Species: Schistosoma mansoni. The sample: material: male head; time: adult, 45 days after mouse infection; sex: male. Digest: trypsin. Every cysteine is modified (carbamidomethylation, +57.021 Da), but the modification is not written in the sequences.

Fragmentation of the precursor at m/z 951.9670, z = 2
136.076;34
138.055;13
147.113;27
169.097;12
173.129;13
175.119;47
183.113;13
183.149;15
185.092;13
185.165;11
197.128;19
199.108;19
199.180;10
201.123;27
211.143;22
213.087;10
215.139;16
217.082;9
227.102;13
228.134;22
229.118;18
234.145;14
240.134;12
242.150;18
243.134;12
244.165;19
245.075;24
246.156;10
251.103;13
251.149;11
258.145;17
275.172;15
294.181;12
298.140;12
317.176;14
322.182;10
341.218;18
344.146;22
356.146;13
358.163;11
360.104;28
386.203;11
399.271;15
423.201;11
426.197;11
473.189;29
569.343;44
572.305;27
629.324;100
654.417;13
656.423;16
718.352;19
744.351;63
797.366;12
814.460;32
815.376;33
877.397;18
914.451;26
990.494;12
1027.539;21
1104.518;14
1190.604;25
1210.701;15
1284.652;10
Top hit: LDDELQYIVANGPAEQK
Assignment confidence: 90%
Other candidates: none
Formula: C83H131N21O30 | Precursor mass error: -9.3 ppm | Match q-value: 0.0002 | Precursor neutral mass: 1901.919 Da
Assigned peaks: y6 629.324; Imm-Y 136.076; b4 473.189; DDE internal 360.104; y5 572.305; y1 147.113; a2 201.123; b3 344.146; b2 229.118; b7 877.397; y2-NH3 258.145; y2 275.172; PAE internal 298.140; b8 990.494; y3-H2O 386.203; DEL internal 358.163; PAEQ internal 426.197